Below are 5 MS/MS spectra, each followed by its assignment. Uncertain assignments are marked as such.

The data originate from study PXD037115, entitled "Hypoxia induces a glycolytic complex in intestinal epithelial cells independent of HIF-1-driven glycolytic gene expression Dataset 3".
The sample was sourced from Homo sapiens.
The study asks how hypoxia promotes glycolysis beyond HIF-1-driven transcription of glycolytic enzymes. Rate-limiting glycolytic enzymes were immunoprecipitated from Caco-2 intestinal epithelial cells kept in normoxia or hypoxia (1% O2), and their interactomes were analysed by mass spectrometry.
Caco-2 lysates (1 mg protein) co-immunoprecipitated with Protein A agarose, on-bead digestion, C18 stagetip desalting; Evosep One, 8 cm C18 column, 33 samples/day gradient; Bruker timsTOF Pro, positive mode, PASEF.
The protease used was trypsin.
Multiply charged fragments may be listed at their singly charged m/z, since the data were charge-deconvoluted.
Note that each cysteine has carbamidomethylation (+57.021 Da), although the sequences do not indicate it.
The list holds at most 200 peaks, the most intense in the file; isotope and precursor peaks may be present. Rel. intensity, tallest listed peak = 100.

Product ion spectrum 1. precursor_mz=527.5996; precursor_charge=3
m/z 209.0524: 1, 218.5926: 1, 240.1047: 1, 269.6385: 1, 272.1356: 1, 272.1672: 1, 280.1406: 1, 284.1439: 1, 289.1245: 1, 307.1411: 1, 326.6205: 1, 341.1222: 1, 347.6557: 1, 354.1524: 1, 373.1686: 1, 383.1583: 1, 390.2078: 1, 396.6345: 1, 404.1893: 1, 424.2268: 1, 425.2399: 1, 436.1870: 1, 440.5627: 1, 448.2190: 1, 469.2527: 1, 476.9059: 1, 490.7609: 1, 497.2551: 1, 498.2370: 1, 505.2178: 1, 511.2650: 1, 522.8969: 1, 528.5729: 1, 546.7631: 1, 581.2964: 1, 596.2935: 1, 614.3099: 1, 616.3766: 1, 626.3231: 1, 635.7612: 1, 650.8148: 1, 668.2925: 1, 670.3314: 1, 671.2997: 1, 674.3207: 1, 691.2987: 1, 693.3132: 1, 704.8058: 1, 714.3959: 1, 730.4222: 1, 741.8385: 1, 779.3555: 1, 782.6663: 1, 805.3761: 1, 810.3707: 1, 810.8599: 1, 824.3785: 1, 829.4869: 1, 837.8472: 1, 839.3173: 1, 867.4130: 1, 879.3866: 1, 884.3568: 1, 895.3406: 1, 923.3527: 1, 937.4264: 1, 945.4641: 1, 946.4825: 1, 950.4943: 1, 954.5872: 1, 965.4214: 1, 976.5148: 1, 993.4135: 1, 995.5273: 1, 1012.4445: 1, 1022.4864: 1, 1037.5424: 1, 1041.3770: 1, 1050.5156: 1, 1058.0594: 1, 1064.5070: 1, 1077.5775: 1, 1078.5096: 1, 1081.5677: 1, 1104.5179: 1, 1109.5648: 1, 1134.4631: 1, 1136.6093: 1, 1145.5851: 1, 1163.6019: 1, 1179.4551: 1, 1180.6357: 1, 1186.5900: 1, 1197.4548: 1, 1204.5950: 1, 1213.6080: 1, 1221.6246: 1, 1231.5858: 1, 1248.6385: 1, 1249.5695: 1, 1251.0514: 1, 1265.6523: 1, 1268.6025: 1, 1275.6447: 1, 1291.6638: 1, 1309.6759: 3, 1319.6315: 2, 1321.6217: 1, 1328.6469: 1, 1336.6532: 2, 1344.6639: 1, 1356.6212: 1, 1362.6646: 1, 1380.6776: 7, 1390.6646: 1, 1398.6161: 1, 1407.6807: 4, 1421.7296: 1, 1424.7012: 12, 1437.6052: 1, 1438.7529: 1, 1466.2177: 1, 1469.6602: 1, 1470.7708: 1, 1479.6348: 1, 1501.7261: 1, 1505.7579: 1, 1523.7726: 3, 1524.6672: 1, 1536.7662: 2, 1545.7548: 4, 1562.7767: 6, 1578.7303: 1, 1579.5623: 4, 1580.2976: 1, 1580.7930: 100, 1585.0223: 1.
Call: not identified

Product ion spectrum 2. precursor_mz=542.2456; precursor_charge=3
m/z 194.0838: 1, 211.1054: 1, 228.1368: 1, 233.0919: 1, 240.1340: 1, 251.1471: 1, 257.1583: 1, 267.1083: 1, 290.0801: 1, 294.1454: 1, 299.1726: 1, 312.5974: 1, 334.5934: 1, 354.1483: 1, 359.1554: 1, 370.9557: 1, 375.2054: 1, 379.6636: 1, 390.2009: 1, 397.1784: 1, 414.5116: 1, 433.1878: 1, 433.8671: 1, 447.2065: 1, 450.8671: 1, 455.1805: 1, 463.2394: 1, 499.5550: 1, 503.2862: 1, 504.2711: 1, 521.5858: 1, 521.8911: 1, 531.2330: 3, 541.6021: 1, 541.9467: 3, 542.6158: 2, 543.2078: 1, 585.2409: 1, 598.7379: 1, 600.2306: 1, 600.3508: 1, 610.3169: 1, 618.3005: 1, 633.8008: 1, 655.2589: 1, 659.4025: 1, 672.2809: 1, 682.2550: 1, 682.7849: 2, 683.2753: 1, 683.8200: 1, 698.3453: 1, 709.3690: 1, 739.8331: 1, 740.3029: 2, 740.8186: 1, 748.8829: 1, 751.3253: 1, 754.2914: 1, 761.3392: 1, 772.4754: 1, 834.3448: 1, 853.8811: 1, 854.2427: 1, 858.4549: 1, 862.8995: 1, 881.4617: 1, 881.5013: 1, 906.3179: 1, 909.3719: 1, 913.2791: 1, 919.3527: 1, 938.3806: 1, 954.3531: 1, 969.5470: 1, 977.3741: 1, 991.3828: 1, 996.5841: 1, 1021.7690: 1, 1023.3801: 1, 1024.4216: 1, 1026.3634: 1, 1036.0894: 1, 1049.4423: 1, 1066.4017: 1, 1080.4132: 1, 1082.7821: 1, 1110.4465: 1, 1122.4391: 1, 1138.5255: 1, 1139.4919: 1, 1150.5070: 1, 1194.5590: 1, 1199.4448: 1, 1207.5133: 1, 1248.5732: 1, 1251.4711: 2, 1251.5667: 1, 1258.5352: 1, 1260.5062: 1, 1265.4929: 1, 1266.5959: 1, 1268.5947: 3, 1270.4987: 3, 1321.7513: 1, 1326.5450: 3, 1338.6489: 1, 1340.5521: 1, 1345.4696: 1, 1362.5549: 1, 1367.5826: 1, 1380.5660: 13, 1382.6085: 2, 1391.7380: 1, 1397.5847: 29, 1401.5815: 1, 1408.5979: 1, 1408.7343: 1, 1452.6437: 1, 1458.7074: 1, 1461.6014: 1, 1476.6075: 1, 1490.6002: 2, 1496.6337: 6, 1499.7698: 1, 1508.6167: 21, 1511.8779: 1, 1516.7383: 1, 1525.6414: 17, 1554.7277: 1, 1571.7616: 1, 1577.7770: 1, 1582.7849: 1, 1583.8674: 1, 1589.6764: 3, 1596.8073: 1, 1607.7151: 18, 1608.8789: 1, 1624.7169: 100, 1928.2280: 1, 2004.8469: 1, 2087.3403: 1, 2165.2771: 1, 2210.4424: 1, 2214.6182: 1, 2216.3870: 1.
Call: VQALEEANNDLENK with a potassium ion in place of a proton (+37.956 Da) (unlocalised), probability 40%
Peak identities: [(211.1054, "b2-NH3"), (299.1726, "b3"), (618.3005, "y5"), (655.2589, "y11-NH3++"), (1122.4391, "b10"), (1326.5450, "y11"), (1380.5660, "y12-NH3"), (1397.5847, "y12"), (1508.6167, "y13-NH3"), (1525.6414, "y13"), (1624.7169, "parent")]

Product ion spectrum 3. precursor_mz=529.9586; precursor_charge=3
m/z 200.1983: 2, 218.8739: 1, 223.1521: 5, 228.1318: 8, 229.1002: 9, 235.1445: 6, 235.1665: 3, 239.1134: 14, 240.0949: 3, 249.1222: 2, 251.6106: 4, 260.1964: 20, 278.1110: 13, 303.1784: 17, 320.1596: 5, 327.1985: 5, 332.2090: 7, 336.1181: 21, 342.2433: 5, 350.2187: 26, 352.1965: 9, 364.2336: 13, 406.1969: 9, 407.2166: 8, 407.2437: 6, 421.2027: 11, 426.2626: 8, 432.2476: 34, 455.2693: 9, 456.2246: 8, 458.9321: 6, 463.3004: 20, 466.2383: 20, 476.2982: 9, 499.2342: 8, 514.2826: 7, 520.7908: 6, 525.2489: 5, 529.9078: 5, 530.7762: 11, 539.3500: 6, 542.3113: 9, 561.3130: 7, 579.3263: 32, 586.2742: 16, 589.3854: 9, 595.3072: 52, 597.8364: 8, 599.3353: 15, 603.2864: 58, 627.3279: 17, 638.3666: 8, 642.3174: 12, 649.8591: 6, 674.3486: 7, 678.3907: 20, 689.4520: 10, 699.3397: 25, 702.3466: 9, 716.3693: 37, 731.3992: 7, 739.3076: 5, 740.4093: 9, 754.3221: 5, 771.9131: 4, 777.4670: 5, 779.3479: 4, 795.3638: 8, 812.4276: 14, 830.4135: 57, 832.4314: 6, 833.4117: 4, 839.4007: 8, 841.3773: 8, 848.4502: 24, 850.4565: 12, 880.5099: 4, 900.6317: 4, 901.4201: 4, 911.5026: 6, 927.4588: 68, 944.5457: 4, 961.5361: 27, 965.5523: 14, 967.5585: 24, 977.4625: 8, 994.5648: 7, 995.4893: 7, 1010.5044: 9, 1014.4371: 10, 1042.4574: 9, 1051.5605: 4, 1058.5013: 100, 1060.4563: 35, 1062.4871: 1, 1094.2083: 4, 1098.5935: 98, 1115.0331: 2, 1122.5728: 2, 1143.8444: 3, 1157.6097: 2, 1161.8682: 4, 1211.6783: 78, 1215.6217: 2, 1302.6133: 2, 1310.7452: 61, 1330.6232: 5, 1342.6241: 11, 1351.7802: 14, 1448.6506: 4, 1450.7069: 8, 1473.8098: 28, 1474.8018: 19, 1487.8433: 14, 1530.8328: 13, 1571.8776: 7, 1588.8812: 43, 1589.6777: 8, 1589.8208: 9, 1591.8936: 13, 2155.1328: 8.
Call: GGYVLHIGT(-h2o)IYGDLK, probability 85%
Calculated monoisotopic mass: 1586.8457 Da
Peak identities: [(260.1964, "y2"), (278.1110, "b3"), (320.1596, "int GYV"), (336.1181, "int YGD"), (350.2187, "int VLH"), (364.2336, "int LHI"), (432.2476, "y4"), (463.3004, "int VLHI"), (595.3072, "y5"), (627.3279, "b6"), (740.4093, "b7"), (848.4502, "y8"), (961.5361, "y9"), (1098.5935, "y10"), (1211.6783, "y11"), (1310.7452, "y12"), (1473.8098, "y13"), (1474.8018, "y13 isotope"), (1530.8328, "y14")]

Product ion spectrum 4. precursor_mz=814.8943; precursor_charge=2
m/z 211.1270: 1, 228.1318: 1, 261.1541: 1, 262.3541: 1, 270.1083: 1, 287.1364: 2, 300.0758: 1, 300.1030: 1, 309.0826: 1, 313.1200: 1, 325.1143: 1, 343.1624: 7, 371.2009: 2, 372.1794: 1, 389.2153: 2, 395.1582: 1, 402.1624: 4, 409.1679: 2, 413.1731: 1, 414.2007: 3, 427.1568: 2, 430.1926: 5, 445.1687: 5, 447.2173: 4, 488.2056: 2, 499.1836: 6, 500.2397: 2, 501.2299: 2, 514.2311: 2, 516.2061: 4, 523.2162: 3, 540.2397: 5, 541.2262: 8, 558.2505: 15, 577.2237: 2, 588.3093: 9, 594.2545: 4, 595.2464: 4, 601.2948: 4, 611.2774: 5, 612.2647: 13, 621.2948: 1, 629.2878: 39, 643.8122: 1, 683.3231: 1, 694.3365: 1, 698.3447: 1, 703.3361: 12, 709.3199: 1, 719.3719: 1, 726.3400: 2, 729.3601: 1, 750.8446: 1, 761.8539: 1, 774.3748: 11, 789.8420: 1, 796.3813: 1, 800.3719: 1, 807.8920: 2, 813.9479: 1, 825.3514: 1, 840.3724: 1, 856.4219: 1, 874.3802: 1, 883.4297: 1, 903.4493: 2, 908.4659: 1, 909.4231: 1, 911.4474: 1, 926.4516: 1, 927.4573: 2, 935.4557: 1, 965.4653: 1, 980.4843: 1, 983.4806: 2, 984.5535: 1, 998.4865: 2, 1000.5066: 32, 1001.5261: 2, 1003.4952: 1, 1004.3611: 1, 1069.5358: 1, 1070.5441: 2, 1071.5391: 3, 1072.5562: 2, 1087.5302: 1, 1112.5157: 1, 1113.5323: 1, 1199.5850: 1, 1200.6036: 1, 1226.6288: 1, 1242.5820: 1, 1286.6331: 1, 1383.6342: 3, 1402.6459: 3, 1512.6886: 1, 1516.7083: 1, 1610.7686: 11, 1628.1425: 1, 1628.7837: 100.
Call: no peptide assigned

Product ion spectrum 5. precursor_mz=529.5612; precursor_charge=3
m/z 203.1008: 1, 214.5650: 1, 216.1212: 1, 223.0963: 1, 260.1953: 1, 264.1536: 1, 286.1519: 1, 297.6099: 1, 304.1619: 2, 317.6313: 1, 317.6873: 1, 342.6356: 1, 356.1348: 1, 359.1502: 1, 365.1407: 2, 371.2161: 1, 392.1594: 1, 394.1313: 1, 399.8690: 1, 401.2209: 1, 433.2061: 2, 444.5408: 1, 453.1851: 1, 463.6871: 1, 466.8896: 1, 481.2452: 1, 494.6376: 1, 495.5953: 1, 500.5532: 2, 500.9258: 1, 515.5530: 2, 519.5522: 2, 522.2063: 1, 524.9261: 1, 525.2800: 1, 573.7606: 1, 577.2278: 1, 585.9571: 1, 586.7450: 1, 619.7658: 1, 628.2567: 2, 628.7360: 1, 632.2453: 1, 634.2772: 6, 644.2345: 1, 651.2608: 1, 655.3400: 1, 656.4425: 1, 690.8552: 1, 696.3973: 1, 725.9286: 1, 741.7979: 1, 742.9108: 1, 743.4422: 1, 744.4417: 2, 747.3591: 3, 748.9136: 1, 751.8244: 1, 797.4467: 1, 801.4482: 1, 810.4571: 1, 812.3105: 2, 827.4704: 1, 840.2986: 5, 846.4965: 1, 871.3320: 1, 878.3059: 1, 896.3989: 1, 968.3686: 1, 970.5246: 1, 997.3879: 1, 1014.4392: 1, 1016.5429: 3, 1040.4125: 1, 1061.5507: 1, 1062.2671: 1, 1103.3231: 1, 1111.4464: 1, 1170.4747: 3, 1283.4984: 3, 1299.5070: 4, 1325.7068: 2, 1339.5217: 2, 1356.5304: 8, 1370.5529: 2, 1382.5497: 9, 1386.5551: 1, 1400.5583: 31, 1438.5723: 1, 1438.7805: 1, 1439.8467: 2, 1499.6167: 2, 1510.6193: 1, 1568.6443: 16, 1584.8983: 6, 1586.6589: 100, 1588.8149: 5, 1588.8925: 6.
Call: SVTEQGAELSNEER + a potassium ion in place of a proton (+37.956 Da) (site open), probability 90%
Peak identities: [(286.1519, "y2-H2O"), (304.1619, "y2"), (433.2061, "y3"), (577.2278, "y10-NH3++"), (634.2772, "y5"), (741.7979, "y13-NH3++"), (747.3591, "y6"), (812.3105, "a8"), (840.2986, "b8"), (968.3686, "y8-NH3"), (1040.4125, "b10"), (1170.4747, "y10"), (1283.4984, "b12"), (1299.5070, "y11"), (1382.5497, "y12-H2O"), (1400.5583, "y12"), (1499.6167, "y13"), (1586.6589, "parent")]